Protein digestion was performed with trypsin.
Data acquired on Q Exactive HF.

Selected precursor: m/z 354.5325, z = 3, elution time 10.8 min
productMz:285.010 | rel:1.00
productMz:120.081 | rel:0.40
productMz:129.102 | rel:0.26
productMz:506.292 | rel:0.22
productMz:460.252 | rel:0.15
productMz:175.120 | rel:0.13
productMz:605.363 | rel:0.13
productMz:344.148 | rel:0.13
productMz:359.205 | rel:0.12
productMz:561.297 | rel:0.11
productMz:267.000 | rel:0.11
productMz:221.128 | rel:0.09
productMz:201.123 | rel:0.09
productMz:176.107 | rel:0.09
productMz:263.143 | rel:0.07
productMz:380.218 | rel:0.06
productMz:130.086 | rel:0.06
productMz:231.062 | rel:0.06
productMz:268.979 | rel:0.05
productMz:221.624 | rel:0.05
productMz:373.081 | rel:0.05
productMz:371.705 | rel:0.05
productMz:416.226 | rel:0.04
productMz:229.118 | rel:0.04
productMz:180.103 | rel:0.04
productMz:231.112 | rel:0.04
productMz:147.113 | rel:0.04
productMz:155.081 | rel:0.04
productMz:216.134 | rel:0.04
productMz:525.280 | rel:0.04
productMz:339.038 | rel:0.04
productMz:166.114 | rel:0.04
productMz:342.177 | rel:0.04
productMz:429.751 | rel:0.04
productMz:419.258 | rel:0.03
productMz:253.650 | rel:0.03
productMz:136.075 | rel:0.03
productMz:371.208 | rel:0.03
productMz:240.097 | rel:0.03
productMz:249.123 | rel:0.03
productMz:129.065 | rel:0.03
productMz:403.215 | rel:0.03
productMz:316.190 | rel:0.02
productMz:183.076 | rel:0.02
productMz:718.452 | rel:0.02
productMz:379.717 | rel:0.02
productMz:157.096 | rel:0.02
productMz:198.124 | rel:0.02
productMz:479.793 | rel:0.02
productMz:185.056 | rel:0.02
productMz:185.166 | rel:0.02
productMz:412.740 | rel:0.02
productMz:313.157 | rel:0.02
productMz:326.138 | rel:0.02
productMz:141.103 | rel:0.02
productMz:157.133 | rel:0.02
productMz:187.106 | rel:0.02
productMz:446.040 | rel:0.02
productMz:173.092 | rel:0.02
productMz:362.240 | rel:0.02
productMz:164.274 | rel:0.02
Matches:
- IDDIVSGSKK	0.99
PTMs: none | Mass error: -0.7 ppm | Explained intensity: 24% | Bonds covered: 7 of 9
What each peak is:
| m/z | ion |
|---|---|
| 129.102 | y(1)-H2O |
| 130.086 | y(1)-NH3 |
| 147.113 | y(1) |
| 201.123 | a(2) |
| 229.118 | b(2) |
| 253.650 | y(5) 2+ |
| 326.138 | b(3)-H2O |
| 344.148 | b(3) |
| 362.240 | y(3) |
| 419.258 | y(4) |
| 506.292 | y(5) |
| 605.363 | y(6) |
| 718.452 | y(7) |